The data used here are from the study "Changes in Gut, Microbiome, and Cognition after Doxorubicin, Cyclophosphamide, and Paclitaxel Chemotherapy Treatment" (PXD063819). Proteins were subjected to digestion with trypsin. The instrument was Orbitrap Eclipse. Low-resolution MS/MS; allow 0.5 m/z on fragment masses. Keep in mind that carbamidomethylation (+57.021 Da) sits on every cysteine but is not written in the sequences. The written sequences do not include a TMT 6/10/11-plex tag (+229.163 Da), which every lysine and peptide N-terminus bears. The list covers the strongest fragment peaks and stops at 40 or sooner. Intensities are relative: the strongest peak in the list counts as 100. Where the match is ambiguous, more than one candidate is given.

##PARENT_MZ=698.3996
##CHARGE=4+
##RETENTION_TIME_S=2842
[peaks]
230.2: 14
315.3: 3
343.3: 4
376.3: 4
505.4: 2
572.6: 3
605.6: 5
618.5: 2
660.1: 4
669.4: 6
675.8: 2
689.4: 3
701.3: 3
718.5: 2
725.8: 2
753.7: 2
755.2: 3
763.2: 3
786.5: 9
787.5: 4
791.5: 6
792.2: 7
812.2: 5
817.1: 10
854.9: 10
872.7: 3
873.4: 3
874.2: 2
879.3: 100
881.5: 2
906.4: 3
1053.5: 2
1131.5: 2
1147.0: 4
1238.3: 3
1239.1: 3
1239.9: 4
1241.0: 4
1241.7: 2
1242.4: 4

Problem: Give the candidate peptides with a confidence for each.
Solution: LWCGCFRPELVKPALEK
Posterior probability: 0.99

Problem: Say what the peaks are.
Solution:
mz,ion
376.3,y1
505.4,y2
618.5,y3
786.5,y5
572.6,y6(2+)
791.5,y10(2+)
817.1,y16(3+)
343.3,b1
906.4,b5
1053.5,b6
315.3,a1
787.5,y5 iso1

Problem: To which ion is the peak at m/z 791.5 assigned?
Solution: m/z 791.5 is identified as y10(2+), representing the last 10 residues (PELVKPALEK), charge 2+.